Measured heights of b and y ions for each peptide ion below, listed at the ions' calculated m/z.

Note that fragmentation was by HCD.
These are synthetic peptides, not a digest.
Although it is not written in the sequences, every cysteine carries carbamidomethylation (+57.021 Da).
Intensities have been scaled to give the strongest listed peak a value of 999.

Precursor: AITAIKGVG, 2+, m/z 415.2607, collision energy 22
185.128 320 b2
286.176 80 b3
323.200 130 y7++
357.213 20 b4
360.224 70 y4
379.742 20 y8++
473.308 130 y5
544.345 140 y6
645.393 999 y7
655.414 30 b7
754.482 20 b8

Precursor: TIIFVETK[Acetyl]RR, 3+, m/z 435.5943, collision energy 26
175.119 10 y1
215.139 70 b2
301.690 20 y4++
415.746 40 y6++
489.280 210 y7++
545.822 999 y8++
602.373 40 y4

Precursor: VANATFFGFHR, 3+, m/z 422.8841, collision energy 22
171.113 440 b2
175.119 60 y1
258.638 40 y4++
285.156 80 b3
312.178 80 y2
332.172 100 y5++
356.193 20 b4
405.706 120 y6++
456.230 290 y7++
457.241 30 b5
459.246 80 y3
491.748 280 y8++
516.268 410 y4
548.770 999 y9++
584.288 929 y10++
604.309 30 b6
663.336 410 y5
810.405 330 y6
911.452 250 y7
982.489 50 y8

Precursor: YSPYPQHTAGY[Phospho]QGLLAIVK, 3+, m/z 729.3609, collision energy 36
147.113 999 y1
246.181 659 y2
251.103 370 b2
357.250 639 y7++
359.265 290 y3
430.302 400 y4
543.386 240 y5
713.492 340 y7
725.876 350 y13++
838.432 839 y15++
919.964 100 y16++
1141.602 290 y10
1212.639 290 y11
1313.687 120 y12

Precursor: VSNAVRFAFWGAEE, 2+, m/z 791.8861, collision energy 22
148.060 150 y1
187.108 50 b2
277.103 659 y2
301.151 70 b3
348.140 200 y3
372.188 190 b4
405.162 729 y4
471.256 110 b5
589.809 140 b10++
591.241 919 y5
618.320 440 b11++
627.357 200 b6
653.838 589 b12++
698.836 50 y12++
718.359 949 b13++
738.309 410 y6
742.352 60 y13++
774.426 130 b7
809.346 70 y7
845.463 679 b8
956.415 80 y8
992.531 999 b9
1112.516 210 y9
1178.611 979 b10
1211.584 120 y10
1235.632 260 b11
1282.621 40 y11
1306.669 659 b12
1396.664 30 y12
1435.712 50 b13